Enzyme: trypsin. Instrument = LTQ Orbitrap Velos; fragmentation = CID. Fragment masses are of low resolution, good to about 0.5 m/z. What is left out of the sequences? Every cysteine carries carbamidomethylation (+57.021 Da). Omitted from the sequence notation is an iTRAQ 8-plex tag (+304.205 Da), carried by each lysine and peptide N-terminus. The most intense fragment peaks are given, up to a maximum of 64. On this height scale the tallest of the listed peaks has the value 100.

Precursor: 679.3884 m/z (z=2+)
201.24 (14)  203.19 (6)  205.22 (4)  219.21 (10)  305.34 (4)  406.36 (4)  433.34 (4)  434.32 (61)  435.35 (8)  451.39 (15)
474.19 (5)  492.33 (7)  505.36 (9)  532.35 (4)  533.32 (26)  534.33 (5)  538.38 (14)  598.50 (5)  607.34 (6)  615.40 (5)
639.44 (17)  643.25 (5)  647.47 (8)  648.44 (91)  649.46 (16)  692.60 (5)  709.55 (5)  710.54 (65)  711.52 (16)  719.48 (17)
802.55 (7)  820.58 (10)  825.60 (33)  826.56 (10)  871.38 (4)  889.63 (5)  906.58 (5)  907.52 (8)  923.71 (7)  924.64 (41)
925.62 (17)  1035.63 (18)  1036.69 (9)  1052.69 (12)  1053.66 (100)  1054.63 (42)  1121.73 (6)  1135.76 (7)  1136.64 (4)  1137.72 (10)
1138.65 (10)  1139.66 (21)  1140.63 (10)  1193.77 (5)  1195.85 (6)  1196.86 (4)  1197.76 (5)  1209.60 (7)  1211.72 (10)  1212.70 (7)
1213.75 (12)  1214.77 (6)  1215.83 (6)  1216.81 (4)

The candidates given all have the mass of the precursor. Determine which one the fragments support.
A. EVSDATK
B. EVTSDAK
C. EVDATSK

Candidate C: EVDATSK. Matches among the b and y ions: 6 for A, 6 for B and 12 for C.

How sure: secure
Interpreted peaks: {"y1 +K": 451.39, "y2 +S": 538.38, "y3 +T": 639.44, "y4 +A": 710.54, "y5 +D": 825.60, "y6 +V": 924.64, "b1 +E": 434.32, "b2 +V": 533.32, "b3 +D": 648.44, "b4 +A": 719.48, "b5 +T": 820.58, "b6 +S": 907.52, "y1-H2O": 433.34, "y4-H2O": 692.60, "y6-H2O": 906.58, "b5-H2O": 802.55, "b6-H2O": 889.63, "a1": 406.36, "a2": 505.36, "b1 13C": 435.35, "b2 13C": 534.33, "b3 13C": 649.46, "y4 13C": 711.52, "y5 13C": 826.56, "y6 13C": 925.62}